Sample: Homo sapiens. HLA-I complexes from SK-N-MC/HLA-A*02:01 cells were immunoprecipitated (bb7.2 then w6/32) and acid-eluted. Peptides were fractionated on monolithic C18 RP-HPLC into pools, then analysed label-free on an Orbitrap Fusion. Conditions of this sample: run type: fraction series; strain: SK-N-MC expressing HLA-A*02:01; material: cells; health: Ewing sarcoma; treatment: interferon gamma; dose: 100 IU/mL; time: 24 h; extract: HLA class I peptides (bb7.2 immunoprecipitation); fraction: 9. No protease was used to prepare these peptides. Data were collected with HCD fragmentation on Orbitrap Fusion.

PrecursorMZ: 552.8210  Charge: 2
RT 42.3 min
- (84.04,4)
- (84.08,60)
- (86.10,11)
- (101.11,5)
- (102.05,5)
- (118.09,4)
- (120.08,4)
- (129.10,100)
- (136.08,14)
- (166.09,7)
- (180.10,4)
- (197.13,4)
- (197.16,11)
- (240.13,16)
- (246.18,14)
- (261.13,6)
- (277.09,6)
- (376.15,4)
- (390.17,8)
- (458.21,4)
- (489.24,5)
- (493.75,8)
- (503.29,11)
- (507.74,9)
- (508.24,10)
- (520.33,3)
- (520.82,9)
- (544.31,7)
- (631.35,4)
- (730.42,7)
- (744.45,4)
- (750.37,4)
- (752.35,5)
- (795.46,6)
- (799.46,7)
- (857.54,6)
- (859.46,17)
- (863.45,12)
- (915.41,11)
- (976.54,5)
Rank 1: KILM(+15.99)EVEKV
Assignment confidence: 0.99
Monoisotopic mass: 1103.6260 Da
Precursor mass error: +1.3 ppm
Matched intensity: 45%
Bonds covered: 7 of 8
Protein: Putative RNA-binding protein Luc7-like 1 (LUC7L, Q9NQ29)
Order not shown by the fragments: M4-E5
Peak assignments: imm. E-H2O at 84.04 | imm. K-NH3 at 84.08 | imm. L/I at 86.10 | a1 at 101.11 | imm. E at 102.05 | y1 at 118.09 | y2 at 246.18 | internal M(+15.99)EV at 376.15 | internal LM(+15.99)E at 390.17 | internal LM(+15.99)EV at 489.24 | prec-CH4SO++ at 520.82 | prec-NH3++ at 544.31 | b5 at 631.35 | b6 at 730.42 | y6 at 750.37 | b7-CH4SO at 795.46 | y7-CH4SO at 799.46 | b7 at 859.46 | y7 at 863.45 | y8 at 976.54